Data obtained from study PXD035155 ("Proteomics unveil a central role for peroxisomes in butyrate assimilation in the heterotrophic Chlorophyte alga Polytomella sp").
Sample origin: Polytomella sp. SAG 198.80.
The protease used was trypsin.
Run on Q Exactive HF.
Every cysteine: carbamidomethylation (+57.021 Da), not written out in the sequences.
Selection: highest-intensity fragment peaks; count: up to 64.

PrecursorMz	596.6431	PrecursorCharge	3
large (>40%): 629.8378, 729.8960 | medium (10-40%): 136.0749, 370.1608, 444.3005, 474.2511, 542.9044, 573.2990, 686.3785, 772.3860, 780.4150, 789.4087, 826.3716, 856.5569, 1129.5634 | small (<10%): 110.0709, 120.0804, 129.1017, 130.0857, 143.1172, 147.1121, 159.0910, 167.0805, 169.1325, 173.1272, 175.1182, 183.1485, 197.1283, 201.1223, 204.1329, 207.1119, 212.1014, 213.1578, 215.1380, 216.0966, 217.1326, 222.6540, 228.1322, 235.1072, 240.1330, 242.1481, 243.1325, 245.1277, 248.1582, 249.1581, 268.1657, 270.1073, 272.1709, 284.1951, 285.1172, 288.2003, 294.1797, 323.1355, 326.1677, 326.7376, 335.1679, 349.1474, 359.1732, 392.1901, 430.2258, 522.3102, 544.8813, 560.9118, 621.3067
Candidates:
- GGNTSILNELETDIRR - secure
Mods: none | Monoisotopic mass: 1786.9173 Da | Mass error: -5.5 ppm | Intensity explained: 60% | Bond coverage: 8 of 15 | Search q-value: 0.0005 | Neutral mass: 1786.907 Da | Residues the ladder does not order: G1-N3, N8-L10, E11-D13, I14-R15
Peaks accounted for: y12(2+) 729.90 | y10(2+) 629.84 | y11(2+) 686.38 | y9(2+) 573.30 | y13(2+) 780.42 | y6 789.41 | y3 444.30 | y6-NH3 772.39 | y1 175.12 | SI internal 201.12 | EL-CO internal 215.14 | LN internal 228.13 | y3(2+) 222.65 | NT internal 216.10 | SI-CO internal 173.13 | EL internal 243.13